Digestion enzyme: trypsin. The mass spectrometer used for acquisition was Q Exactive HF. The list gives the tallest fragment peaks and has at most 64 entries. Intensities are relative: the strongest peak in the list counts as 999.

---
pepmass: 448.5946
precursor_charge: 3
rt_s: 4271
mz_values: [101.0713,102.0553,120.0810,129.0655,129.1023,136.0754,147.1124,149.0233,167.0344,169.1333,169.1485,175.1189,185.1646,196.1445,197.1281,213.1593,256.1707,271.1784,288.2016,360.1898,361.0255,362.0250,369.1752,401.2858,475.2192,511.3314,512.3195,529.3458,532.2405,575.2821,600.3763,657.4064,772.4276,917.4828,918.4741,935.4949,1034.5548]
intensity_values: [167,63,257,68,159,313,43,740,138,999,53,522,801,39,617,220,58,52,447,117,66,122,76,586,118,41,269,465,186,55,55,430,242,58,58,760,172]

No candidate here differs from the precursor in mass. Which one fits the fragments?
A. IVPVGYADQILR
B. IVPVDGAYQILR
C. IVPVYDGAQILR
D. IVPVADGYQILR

C: IVPVYDGAQILR.

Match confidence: almost certain, 99%
Marked peaks: 101.0713: immonium Q, 129.0655: internal GA, 136.0754: immonium Y, 169.1333: internal VP-28, 175.1189: y1, 185.1646: a2, 197.1281: internal VP, 213.1593: b2, 271.1784: y2-17, 288.2016: y2, 360.1898: internal PVY, 401.2858: y3, 475.2192: internal PVYD, 511.3314: y4-18, 512.3195: y4-17, 529.3458: y4, 532.2405: internal PVYDG, 600.3763: y5, 657.4064: y6, 772.4276: y7, 917.4828: y8-18, 918.4741: y8-17, 935.4949: y8, 1034.5548: y9